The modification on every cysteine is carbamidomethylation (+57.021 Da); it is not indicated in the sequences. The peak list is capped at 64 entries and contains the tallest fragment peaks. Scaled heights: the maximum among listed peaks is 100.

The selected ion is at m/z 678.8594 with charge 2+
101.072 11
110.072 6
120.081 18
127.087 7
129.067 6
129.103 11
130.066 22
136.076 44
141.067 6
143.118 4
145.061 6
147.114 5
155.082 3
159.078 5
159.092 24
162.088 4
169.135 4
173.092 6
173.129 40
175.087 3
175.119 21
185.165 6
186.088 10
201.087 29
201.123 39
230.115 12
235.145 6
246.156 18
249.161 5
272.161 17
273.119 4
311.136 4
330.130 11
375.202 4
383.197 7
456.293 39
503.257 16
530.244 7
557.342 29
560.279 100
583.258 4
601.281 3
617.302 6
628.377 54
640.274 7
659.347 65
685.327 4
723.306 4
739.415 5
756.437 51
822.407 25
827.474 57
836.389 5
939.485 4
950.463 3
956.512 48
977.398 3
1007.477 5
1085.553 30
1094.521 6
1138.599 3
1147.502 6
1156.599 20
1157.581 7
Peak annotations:
  175.119 y1
  246.156 y2
  456.293 y4
  557.342 y5
  628.377 y6
  756.437 y7
  827.474 y8
  956.512 y9
  1085.553 y10
  1156.599 y11
  201.123 b2
  272.161 b3
  530.244 b5
  601.281 b6
  739.415 y7-NH3
  939.485 y9-NH3
  383.197 b4-H2O
  173.129 a2
  155.082 internal-AT-H2O
  173.092 internal-AT
  201.087 internal-AE
  330.130 internal-AEE
  101.072 Imm-Q
Best hit: SLAEEAQATPLAR
Estimated confidence: very high
Formula: C57H97N17O21 | Share of listed intensity explained: 52% | Cleavages seen: 10 of 12 | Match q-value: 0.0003 | Precursor neutral mass: 1355.704 Da | Order not fixed by the main ion series: S1-L2, P10-L11

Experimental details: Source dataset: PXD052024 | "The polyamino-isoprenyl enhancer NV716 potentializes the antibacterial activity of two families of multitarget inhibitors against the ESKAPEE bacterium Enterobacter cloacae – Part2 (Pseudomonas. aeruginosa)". The biological material was derived from Pseudomonas aeruginosa BWHPSA046. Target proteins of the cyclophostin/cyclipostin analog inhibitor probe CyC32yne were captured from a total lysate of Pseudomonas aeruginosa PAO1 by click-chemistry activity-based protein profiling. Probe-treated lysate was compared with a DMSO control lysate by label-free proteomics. For digestion, trypsin was used. Instrument used: Q Exactive Plus. Fragments with a clear isotope pattern were recalculated as singly charged ions.